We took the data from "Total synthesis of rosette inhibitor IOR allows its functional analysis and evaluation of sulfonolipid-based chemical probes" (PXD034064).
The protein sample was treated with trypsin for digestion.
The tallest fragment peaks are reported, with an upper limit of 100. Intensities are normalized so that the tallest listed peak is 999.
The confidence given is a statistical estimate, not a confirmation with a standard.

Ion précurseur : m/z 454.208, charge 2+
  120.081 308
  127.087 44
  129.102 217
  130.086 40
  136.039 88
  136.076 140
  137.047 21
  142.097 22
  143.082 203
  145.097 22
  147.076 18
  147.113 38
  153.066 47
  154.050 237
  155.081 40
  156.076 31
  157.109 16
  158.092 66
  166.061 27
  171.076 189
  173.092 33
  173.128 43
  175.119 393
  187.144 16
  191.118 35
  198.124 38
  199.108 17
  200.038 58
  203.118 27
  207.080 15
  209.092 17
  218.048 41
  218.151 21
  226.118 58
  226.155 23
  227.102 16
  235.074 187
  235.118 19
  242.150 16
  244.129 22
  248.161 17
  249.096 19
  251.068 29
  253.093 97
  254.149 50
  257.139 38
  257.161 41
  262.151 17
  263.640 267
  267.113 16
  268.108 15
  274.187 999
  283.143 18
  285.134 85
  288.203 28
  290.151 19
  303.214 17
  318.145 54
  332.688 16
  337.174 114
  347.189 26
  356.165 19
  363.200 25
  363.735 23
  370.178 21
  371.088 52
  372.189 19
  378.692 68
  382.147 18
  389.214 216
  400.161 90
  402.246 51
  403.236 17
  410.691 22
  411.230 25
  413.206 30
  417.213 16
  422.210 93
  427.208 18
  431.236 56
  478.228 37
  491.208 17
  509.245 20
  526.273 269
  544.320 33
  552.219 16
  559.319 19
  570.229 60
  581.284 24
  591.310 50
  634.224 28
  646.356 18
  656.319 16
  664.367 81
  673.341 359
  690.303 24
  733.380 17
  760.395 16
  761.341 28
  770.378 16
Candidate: SM[Oxidation]FHDVR, 99%
Modified residues: oxidation on M2 | Formula: C38H58N12O12S | From protein: Cytosolic purine 5'-nucleotidase (PTSG_12614, F2UHD5) | Location: 103-109
Assigned peaks:
- imm(F), 120.081
- y_1-18, 157.109
- y_1-17, 158.092
- b_2-64, 171.076
- y_1, 175.119
- a_2, 207.080
- b_2, 235.074
- internal-HD, 253.093
- internal-FH-28, 257.139
- y_2-17, 257.161
- y_4(2+), 263.640
- y_2, 274.187
- internal-FH, 285.134
- b_3-64, 318.145
- y_5(2+), 337.174
- y_3-17, 372.189
- y_6-64(2+), 378.692
- b_3, 382.147
- y_3, 389.214
- internal-FHD, 400.161
- y_6(2+), 410.691
- prec-64(2+), 422.210
- y_4-17, 509.245
- y_4, 526.273
- b_5-64, 570.229
- b_5, 634.224
- y_5-17, 656.319
- y_5, 673.341